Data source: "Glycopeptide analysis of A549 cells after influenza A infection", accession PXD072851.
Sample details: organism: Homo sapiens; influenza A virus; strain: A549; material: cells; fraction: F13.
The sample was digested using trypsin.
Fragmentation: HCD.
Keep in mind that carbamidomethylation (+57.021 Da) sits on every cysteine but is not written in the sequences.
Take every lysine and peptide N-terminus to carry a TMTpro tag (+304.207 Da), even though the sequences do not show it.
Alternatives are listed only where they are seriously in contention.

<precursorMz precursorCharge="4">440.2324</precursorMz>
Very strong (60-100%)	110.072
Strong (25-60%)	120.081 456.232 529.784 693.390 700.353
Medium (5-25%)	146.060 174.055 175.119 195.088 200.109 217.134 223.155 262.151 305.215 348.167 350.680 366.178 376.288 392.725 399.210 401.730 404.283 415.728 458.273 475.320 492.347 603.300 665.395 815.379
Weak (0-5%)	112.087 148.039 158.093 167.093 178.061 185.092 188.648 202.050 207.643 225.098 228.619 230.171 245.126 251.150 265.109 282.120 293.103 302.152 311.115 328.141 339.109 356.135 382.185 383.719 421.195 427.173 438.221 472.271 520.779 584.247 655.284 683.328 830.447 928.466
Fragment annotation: H immonium at 110.072, y(4) at 456.232, F immonium at 120.081, b(6)++ at 529.784, b(3) at 693.390, y(6) at 700.353, y(5) at 603.300, y(2) at 262.151, b(1) at 404.283, b(4)++ at 415.728, y(1) at 175.119, y(3) at 399.210, y(3)++ at 200.109, cleaved tag at 305.215, b(2) at 475.320, int(GH) at 195.088, y(6)++ at 350.680, a(1) at 376.288, int(HI-CO) at 223.155, a(3) at 665.395, int(HID) at 366.178, y(7) at 815.379, int(GH-CO) at 167.093, b(6)-H2O++ at 520.779, y(2)-NH3 at 245.126, b(4) at 830.447, y(1)-NH3 at 158.093, y(5)++ at 302.152, int(AW(+31.99)H) at 427.173, int(HI) at 251.150, y(4)++ at 228.619, y(3)-NH3 at 382.185, R-NH3 immonium at 112.087, y(6)-NH3 at 683.328, y(4)-H2O at 438.221, int(HS) at 225.098, int(GHS) at 282.120, b(5)++ at 472.271, y(8) at 928.466, int(W(+31.99)HID) at 584.247, int(W(+31.99)H) at 356.135, int(W(+31.99)H-CO) at 328.141
Sequence: VAW(+31.99)HIDPFGHSR (probable, 90%)
PTMs: dioxidation on W3
Theoretical neutral mass: 1756.8970 Da
Backbone bonds with an ion: 11 of 11
Source protein: Lysosomal alpha-mannosidase (MAN2B1, O00754)
Protein positions: 191-202
Species: Homo sapiens
Observed mass: 1756.900 Da